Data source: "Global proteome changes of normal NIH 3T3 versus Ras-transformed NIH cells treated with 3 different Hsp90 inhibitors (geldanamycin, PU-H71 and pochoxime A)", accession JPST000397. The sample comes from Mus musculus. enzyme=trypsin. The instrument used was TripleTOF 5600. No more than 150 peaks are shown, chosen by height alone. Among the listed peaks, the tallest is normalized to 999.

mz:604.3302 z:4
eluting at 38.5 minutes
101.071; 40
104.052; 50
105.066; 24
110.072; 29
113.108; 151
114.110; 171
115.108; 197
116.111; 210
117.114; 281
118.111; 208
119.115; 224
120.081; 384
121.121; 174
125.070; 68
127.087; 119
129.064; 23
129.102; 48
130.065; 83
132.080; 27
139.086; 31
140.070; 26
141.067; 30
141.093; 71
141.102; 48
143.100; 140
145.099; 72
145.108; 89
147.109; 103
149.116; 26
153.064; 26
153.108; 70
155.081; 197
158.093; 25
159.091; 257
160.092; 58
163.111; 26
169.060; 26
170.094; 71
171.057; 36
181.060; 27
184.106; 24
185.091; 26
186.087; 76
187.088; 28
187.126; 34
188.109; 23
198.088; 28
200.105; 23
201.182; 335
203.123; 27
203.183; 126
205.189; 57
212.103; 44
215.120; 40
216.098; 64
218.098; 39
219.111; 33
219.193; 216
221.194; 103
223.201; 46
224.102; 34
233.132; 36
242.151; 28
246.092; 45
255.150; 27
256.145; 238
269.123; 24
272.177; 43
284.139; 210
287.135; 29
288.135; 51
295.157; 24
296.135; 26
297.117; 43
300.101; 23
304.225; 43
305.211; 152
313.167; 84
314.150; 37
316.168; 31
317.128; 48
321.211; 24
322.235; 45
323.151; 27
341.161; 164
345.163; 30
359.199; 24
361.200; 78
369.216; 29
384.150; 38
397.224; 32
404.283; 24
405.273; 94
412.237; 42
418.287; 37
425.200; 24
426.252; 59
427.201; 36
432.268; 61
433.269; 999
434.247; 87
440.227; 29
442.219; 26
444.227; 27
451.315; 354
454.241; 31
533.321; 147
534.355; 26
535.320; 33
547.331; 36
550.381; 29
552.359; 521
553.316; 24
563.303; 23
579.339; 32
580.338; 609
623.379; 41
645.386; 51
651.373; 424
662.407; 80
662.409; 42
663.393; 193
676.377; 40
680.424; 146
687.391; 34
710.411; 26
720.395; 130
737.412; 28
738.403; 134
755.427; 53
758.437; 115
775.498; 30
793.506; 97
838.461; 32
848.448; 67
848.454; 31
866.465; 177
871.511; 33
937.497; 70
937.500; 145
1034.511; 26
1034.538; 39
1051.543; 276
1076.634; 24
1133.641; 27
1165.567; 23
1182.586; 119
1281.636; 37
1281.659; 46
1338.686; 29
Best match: [iTRAQ8plex]-QFASQANMVGPWIQTK[iTRAQ8plex]
Confidence in the match: firm, 99%
Alternatives: none in contention
Protein: Alpha-actinin-4 (Actn4, P57780)
Residues: 654-669
Measured neutral mass: 2413.292 Da
Stretches of unproven order: P11-W12
Matched peaks: 451.315 y1, 552.359 y2, 680.424 y3, 793.506 y4, 1076.634 y6, 433.269 b1, 580.338 b2, 651.373 b3, 738.403 b4, 866.465 b5, 937.500 b6, 1051.543 b7, 1182.586 b8, 1281.659 b9, 1338.686 b10, 534.355 y2-H2O, 662.409 y3-H2O, 663.393 y3-NH3, 775.498 y4-H2O, 720.395 b4-H2O, 848.454 b5-H2O, 1034.511 b7-NH3, 1165.567 b8-NH3, 405.273 a1, 623.379 a3, 710.411 a4, 127.087 int GP-CO, 155.081 int GP, 158.093 int AN-CO, 186.087 int AN, 198.088 int SQ-H2O, 216.098 int SQ, 219.111 int FA, 242.151 int IQ, 246.092 int NM, 256.145 int PW-CO, 269.123 int ASQ-H2O, 284.139 int PW, 287.135 int ASQ, 288.135 int MVG, 317.128 int ANM, 341.161 int GPW, 397.224 int PWI, 440.227 int VGPW, 454.241 int GPWI, 101.071 Imm-Q, 104.052 Imm-M, 159.091 Imm-W, 305.211 whole tag, 113.108 tag reporter, 114.110 tag reporter, 115.108 tag reporter, 116.111 tag reporter, 117.114 tag reporter, 118.111 tag reporter, 119.115 tag reporter, 121.121 tag reporter